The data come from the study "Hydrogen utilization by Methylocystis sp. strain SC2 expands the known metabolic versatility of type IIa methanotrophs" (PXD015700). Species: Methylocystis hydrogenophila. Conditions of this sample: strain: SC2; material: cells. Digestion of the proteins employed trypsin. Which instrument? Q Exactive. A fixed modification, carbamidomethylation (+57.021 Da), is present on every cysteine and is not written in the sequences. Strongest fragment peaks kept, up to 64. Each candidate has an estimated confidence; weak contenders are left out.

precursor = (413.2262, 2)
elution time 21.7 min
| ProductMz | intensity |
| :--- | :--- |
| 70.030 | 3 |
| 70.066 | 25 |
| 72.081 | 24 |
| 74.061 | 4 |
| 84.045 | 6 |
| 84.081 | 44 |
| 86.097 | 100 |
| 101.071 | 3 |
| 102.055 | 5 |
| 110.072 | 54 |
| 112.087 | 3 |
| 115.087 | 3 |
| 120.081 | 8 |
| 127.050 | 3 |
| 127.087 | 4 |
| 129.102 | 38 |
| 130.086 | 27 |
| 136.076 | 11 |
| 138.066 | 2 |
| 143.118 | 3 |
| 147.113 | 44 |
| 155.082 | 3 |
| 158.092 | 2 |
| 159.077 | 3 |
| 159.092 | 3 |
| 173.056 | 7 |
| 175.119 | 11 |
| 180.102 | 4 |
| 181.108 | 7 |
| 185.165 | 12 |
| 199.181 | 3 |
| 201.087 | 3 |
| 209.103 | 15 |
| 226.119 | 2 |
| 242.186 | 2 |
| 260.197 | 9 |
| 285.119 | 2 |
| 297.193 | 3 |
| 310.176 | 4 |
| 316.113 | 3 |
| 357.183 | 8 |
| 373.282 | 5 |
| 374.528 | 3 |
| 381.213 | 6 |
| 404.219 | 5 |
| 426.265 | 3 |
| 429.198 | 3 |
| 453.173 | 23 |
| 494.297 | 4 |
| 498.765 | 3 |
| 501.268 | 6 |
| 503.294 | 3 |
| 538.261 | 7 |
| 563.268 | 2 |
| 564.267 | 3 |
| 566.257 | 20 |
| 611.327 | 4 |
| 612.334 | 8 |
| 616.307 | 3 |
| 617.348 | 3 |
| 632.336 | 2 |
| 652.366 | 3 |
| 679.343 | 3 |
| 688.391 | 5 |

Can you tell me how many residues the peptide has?
It has 7 residues.

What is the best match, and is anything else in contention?
HAEDILK
Estimated probability: 0.99
Next best: none found

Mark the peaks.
[(86.097, "imm. L/I"), (110.072, "imm. H"), (84.081, "imm. K-NH3"), (147.113, "y1"), (129.102, "y1-H2O"), (130.086, "y1-NH3"), (453.173, "b4"), (566.257, "b5"), (209.103, "b2"), (260.197, "y2"), (538.261, "a5"), (181.108, "a2"), (84.045, "imm. E-H2O"), (688.391, "y6"), (404.219, "p-H2O 2+"), (373.282, "y3"), (102.055, "imm. E"), (679.343, "b6"), (316.113, "internal-AED"), (429.198, "internal-AEDI"), (617.348, "y5"), (201.087, "internal-AE"), (242.186, "y2-H2O")]